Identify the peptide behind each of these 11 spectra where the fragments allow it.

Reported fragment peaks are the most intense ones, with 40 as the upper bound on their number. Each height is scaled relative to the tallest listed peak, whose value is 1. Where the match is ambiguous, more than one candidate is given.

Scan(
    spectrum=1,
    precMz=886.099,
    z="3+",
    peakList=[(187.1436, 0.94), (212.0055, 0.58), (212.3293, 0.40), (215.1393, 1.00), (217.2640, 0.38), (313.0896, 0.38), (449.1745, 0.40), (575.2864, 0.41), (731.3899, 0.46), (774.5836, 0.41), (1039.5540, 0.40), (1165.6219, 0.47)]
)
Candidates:
- TLVNM[Oxidation]PGNM[Oxidation]LTATDLASYAEELAAK (60%)
Fragment matches:
- 187.1436: a2
- 215.1393: b2
- 575.2864: b5
- 731.3899: y7
- 1165.6219: y11

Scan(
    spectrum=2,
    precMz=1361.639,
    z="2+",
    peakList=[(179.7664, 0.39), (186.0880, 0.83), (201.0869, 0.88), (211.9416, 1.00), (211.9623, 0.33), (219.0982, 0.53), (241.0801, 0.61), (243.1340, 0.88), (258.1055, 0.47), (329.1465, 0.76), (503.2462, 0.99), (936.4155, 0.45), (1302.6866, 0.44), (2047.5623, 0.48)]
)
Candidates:
- LEAEGYDWIKQELGIEDETVGQEA (60%)
Fragment matches:
- 186.0880: GQ internal
- 201.0869: y2-H2O
- 219.0982: y2
- 243.1340: b2
- 329.1465: y3-H2O
- 503.2462: y5

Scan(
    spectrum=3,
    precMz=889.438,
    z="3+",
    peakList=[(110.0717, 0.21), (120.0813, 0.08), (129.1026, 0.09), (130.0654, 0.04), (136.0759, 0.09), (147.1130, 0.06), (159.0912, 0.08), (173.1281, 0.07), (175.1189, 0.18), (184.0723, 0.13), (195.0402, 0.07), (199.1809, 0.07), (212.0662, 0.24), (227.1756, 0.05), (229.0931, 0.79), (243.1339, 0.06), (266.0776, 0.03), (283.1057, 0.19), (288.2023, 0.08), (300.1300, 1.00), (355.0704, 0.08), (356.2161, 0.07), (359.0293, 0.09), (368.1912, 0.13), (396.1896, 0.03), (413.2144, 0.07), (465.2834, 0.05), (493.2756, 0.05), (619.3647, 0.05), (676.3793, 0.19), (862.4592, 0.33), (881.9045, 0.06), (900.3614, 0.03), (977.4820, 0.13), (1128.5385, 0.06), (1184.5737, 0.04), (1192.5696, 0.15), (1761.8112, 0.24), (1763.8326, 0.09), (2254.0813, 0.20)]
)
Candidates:
- NNAILELHPGAGGTESQDWGSMLLR (90%)
Formula: C114H180N34O38S
Calculated monoisotopic mass: 2665.2918 Da
Protein: Peptide chain release factor 2 (prfB, P28367)
Fragment matches:
- 110.0717: imm. H
- 159.0912: imm. W
- 175.1189: y1
- 199.1809: IL-CO internal
- 212.0662: b2-NH3
- 227.1756: IL internal
- 229.0931: b2
- 243.1339: LE internal
- 283.1057: b3-NH3
- 288.2023: y2
- 300.1300: b3
- 356.2161: ILE internal
- 396.1896: b4-NH3
- 413.2144: b4
- 493.2756: LELH internal
- 619.3647: y5
- 676.3793: y6
- 862.4592: y7
- 977.4820: y8
- 1192.5696: y10
- 1761.8112: y17
- 2254.0813: y21

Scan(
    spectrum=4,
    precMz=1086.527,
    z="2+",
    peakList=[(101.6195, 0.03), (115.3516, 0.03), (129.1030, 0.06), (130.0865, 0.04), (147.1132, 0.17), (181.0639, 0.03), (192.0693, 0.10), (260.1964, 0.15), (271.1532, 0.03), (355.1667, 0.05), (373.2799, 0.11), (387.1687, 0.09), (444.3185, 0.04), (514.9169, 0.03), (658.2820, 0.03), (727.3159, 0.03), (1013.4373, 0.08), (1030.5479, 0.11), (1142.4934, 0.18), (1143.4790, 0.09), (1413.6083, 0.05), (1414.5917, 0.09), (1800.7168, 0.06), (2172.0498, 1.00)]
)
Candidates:
- MREYFTGQEPSSPSMALLK (90%)
Formula: C95H150N24O30S2
Calculated monoisotopic mass: 2171.0391 Da
Protein: Bacilliredoxin BrxA (brxA, P54170)
Fragment matches:
- 129.1030: y1-H2O
- 130.0865: y1-NH3
- 147.1132: y1
- 260.1964: y2
- 373.2799: y3
- 387.1687: PSMA internal
- 444.3185: y4
- 727.3159: b5
- 1013.4373: b8
- 1030.5479: y10
- 1142.4934: b9
- 1413.6083: b12
- 2172.0498: precursor

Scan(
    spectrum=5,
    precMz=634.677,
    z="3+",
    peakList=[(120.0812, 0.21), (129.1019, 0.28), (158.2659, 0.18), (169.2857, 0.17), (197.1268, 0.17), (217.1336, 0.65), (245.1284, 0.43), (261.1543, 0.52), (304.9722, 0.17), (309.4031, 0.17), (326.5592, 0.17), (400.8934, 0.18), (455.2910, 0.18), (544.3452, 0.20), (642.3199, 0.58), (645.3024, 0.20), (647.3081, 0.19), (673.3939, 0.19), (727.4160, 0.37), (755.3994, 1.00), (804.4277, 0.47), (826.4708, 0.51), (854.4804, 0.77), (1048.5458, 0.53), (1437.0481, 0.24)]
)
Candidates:
- ELRDQLVPFMEGLLNK (90%)
Formula: C85H140N22O25S
Calculated monoisotopic mass: 1901.0081 Da
Fragment matches:
- 120.0812: imm. F
- 129.1019: y1-H2O
- 197.1268: VP internal
- 217.1336: PF-CO internal
- 245.1284: PF internal
- 261.1543: y2
- 544.3452: y5
- 642.3199: b5
- 673.3939: y6
- 755.3994: b6
- 804.4277: y7
- 854.4804: b7
- 1048.5458: y9

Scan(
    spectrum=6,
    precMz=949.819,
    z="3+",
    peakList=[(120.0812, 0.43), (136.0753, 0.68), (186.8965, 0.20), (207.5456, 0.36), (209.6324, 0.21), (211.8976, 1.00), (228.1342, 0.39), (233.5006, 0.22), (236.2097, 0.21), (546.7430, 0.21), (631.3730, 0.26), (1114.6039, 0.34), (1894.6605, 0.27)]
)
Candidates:
- LNLSTSTVYVSNGFSYPDSIAGATLAAK (60%)
Fragment matches:
- 120.0812: imm. F
- 136.0753: imm. Y
- 228.1342: b2
- 631.3730: y7
- 1114.6039: y12

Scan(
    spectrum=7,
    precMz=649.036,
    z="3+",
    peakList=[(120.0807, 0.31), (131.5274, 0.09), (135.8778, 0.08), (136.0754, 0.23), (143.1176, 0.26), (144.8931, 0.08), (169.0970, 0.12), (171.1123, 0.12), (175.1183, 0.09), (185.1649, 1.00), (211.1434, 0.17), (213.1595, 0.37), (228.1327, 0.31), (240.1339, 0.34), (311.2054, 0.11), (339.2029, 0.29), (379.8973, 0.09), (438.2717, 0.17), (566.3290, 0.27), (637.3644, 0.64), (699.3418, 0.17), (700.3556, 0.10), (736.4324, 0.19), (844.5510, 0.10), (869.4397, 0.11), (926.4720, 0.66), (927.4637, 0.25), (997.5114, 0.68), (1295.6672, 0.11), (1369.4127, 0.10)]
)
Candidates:
- VIPAAVVGAAVAGGLTEFFR (90%)
Formula: C91H145N23O24
Calculated monoisotopic mass: 1944.0833 Da
Protein: PTS system fructose-specific EIIABC component (fruA, P71012)
Fragment matches:
- 120.0807: imm. F
- 143.1176: AV-CO internal
- 169.0970: PA internal
- 171.1123: AV internal
- 175.1183: y1
- 185.1649: a2
- 211.1434: IP internal
- 213.1595: b2
- 228.1327: VGA internal
- 240.1339: PAA internal
- 339.2029: PAAV internal
- 438.2717: PAAVV internal
- 699.3418: y5
- 869.4397: y7
- 926.4720: y8
- 997.5114: y9
- 1295.6672: y13

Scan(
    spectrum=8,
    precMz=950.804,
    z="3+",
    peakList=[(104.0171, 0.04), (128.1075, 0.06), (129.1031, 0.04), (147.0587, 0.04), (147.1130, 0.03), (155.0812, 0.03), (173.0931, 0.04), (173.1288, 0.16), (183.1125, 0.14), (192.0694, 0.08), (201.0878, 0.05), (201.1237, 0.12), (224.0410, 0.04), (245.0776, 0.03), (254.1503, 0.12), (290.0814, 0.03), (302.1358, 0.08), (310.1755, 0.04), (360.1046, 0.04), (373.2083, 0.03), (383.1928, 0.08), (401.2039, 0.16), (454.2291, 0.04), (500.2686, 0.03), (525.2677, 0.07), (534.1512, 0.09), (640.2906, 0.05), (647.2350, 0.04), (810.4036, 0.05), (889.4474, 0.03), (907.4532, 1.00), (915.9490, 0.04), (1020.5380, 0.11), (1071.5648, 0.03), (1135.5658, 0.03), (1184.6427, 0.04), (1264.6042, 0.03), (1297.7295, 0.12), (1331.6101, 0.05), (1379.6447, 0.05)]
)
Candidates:
- VTAEVSPHHLLLC[+71.0371]DEDIPGLDTNYK (90%)
Protein: Dihydroorotase (pyrC, P25995)
Fragment matches:
- 129.1031: y1-H2O
- 147.1130: y1
- 155.0812: PG internal
- 173.0931: TA internal
- 173.1288: a2
- 183.1125: b2-H2O
- 201.0878: AE internal
- 201.1237: b2
- 245.0776: DE internal
- 254.1503: b3-H2O
- 290.0814: C[+71.0371]D internal
- 302.1358: TAE internal
- 310.1755: y2
- 360.1046: DED internal
- 373.2083: a4
- 383.1928: b4-H2O
- 401.2039: b4
- 454.2291: y8²⁺
- 500.2686: b5
- 525.2677: y4
- 534.1512: C[+71.0371]DED internal
- 640.2906: y5
- 810.4036: y7
- 889.4474: y8-H2O
- 907.4532: y8
- 915.9490: b16²⁺
- 1020.5380: y9
- 1071.5648: b10
- 1135.5658: y10
- 1184.6427: b11
- 1264.6042: y11
- 1297.7295: b12
- 1379.6447: y12

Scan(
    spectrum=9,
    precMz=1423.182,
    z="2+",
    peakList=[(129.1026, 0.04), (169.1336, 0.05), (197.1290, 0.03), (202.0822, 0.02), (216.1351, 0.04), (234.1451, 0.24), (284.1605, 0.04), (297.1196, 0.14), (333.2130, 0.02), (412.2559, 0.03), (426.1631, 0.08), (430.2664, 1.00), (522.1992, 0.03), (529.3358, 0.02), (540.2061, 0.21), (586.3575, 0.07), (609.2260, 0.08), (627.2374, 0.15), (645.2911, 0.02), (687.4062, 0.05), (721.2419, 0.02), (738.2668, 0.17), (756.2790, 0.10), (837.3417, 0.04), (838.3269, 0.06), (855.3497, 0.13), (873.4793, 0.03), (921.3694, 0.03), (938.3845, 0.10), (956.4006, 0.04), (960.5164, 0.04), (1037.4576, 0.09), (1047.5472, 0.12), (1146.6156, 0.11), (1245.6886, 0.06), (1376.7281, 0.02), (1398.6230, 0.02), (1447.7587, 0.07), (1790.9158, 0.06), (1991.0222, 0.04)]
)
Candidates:
- [Gln->pyro-Glu]-QGQENSEVTVDDIAMVVSSWTGVPVSK (99%)
Formula: C122H193N31O45S
Calculated monoisotopic mass: 2844.3488 Da
Protein: Negative regulator of genetic competence ClpC/MecB (clpC, P37571)
Fragment matches:
- 129.1026: y1-H2O
- 169.1336: VP-CO internal
- 197.1290: VP internal
- 202.0822: NS internal
- 216.1351: y2-H2O
- 234.1451: y2
- 284.1605: PVS internal
- 297.1196: b3
- 333.2130: y3
- 412.2559: y4-H2O
- 426.1631: b4
- 430.2664: y4
- 522.1992: b5-H2O
- 529.3358: y5
- 540.2061: b5
- 586.3575: y6
- 609.2260: b6-H2O
- 627.2374: b6
- 687.4062: y7
- 738.2668: b7-H2O
- 756.2790: b7
- 837.3417: b8-H2O
- 838.3269: b8-NH3
- 855.3497: b8
- 873.4793: y8
- 938.3845: b9-H2O
- 956.4006: b9
- 960.5164: y9
- 1037.4576: b10-H2O
- 1047.5472: y10
- 1146.6156: y11
- 1245.6886: y12
- 1376.7281: y13
- 1447.7587: y14
- 1790.9158: y17
- 1991.0222: y19

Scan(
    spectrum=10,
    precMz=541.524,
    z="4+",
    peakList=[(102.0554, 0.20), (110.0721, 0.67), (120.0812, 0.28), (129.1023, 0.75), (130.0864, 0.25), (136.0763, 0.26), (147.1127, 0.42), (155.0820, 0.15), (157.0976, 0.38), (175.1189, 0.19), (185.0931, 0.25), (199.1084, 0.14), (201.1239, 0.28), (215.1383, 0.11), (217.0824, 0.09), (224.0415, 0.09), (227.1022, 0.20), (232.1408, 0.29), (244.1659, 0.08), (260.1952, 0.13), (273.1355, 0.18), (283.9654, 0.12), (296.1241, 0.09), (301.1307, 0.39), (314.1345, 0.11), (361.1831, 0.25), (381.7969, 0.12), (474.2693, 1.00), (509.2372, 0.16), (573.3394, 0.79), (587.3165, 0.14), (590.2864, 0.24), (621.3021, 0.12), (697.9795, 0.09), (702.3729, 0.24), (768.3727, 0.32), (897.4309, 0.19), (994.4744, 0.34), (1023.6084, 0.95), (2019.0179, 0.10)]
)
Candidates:
- HYTKPEFSKDEVEVIEGR (90%)
Formula: C96H147N25O32
Calculated monoisotopic mass: 2162.0644 Da
Protein: DNA mismatch repair protein MutS (mutS, P49849)
Fragment matches:
- 102.0554: imm. E
- 110.0721: imm. H
- 120.0812: imm. F
- 136.0763: imm. Y
- 175.1189: y1
- 199.1084: PE-CO internal
- 227.1022: PE internal
- 232.1408: y2
- 273.1355: a2
- 301.1307: b2
- 361.1831: y3
- 474.2693: y4
- 573.3394: y5
- 587.3165: y10²⁺
- 702.3729: y6

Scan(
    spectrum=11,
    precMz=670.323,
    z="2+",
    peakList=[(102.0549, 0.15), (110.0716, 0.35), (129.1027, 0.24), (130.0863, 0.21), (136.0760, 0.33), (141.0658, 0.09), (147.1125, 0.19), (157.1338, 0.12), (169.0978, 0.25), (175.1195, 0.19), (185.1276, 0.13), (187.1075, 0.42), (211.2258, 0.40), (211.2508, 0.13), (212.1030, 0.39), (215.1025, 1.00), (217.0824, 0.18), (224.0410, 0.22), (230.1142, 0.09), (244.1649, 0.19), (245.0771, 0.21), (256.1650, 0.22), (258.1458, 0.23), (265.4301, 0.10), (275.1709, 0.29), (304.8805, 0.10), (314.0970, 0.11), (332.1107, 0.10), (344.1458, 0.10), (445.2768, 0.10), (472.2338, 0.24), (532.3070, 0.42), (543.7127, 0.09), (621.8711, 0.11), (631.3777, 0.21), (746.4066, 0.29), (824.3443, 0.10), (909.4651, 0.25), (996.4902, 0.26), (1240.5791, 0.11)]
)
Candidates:
- VDESYDVSGIQK (99%)
Formula: C57H90N14O23
Calculated monoisotopic mass: 1338.6303 Da
Protein: Sulfate adenylyltransferase (sat, O34764)
Fragment matches:
- 102.0549: imm. E
- 129.1027: y1-H2O
- 130.0863: y1-NH3
- 136.0760: imm. Y
- 147.1125: y1
- 187.1075: a2
- 215.1025: b2
- 217.0824: ES internal
- 245.0771: DE internal
- 258.1458: y2-NH3
- 275.1709: y2
- 314.0970: DES-H2O internal
- 332.1107: DES internal
- 344.1458: b3
- 445.2768: y4
- 532.3070: y5
- 631.3777: y6
- 746.4066: y7
- 909.4651: y8
- 996.4902: y9
- 1240.5791: y11

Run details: Derived from Bacillus subtilis subsp. subtilis str. 168. Digestion of the proteins employed trypsin. Acquisition was done on Q Exactive.